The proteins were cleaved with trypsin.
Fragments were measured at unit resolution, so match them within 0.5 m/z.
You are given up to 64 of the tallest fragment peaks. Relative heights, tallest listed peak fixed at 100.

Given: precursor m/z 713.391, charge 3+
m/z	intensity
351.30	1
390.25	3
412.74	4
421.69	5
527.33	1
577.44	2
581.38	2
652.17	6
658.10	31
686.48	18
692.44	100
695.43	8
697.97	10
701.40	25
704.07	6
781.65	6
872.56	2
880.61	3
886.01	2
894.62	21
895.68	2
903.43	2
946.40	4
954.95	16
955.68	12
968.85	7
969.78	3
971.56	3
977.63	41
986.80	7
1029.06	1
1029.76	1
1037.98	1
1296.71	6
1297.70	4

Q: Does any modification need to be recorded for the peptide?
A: Yes, record a heavy SILAC label on R1, a heavy SILAC label on R14, a heavy SILAC label on R17 and a heavy SILAC label on R18.

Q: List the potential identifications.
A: R[+10.0083]VGGSNYQVPVEVR[+10.0083]PER[+10.0083]R[+10.0083], probability 99%

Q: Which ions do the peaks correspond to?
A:
* 351.30 = y2
* 390.25 = y9^3
* 421.69 = y6^2
* 577.44 = y4
* 581.38 = b6
* 658.10 = y17^3
* 697.97 = y11^2
* 781.65 = b14^2
* 872.56 = b8
* 894.62 = b16^2
* 977.63 = b17^2
* 986.80 = y17^2
* 1296.71 = b12
* 1297.70 = b12 iso1